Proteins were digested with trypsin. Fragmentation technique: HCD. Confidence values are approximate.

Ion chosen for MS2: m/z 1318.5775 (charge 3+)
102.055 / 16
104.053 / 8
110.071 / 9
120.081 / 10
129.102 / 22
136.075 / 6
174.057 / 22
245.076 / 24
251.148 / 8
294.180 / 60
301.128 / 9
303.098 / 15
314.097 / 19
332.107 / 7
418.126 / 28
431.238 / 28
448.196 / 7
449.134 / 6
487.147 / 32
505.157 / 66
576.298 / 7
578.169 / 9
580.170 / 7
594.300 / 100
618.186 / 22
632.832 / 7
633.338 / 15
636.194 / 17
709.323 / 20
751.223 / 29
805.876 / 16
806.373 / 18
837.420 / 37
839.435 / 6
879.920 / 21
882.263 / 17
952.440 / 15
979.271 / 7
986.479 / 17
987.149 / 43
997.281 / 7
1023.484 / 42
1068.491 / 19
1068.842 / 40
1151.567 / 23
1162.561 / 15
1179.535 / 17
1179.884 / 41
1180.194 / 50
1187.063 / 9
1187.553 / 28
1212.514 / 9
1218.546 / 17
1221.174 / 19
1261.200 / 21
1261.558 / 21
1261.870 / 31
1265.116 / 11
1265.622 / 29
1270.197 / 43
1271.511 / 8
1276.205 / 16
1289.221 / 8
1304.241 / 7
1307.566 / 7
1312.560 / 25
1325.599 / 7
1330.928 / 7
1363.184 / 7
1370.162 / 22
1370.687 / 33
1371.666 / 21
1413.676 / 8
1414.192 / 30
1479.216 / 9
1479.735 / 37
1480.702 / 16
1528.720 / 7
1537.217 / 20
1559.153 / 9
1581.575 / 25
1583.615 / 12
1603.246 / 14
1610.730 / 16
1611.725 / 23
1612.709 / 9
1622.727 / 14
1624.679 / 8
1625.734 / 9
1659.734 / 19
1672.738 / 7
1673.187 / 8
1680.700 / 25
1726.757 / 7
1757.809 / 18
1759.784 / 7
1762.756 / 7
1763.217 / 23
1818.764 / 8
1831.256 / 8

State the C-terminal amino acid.
Lysine (K).

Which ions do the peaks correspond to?
ion	m/z
y2 +FK	294.180
y3 +H	431.238
y4 +Y	594.300
y5 +D	709.323
y6 +K	837.420
y7 +D	952.440
y8 +A	1023.484
y9 +K	1151.567
y9++	576.298
y10++ +L	632.832
y13 +GC(cam)E	1610.730
y13++	805.876
y14 +F	1757.809
y19++	1187.063
y20++ +R	1265.116
y22++ +PL	1370.162
y23++ +S	1413.676
y24++ +M	1479.216
y29+++	1179.535
b1 +(ac)-M	174.057
b2 +E	303.098
b3 +D	418.126
b4 +S	505.157
b5 +M	636.194
b6 +D	751.223
b7 +M	882.263
b8 +D	997.281
b13	1581.575
b26++	1559.153
b28++ +KD	1680.700
y1-H2O	129.102
y29-H2O++	1759.784
b4-H2O	487.147
b5-H2O	618.186
b8-H2O	979.271
p-H2O+++	1312.560
int(ED)	245.076
int(YH)	301.128
int(EDS-H2O)	314.097
int(EDS)	332.107
int(YHF)	448.196
int(DSMD)	449.134
immonium E	102.055
immonium M	104.053
immonium H	110.071
immonium F	120.081
immonium Y	136.075
y13++ 13C	806.373
y20++ 13C	1265.622
y13 13C	1611.725

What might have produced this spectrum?
(ac)-MEDSMDMDMSPLRPQNYLFGC(cam)ELKADKDYHFK
How sure: secure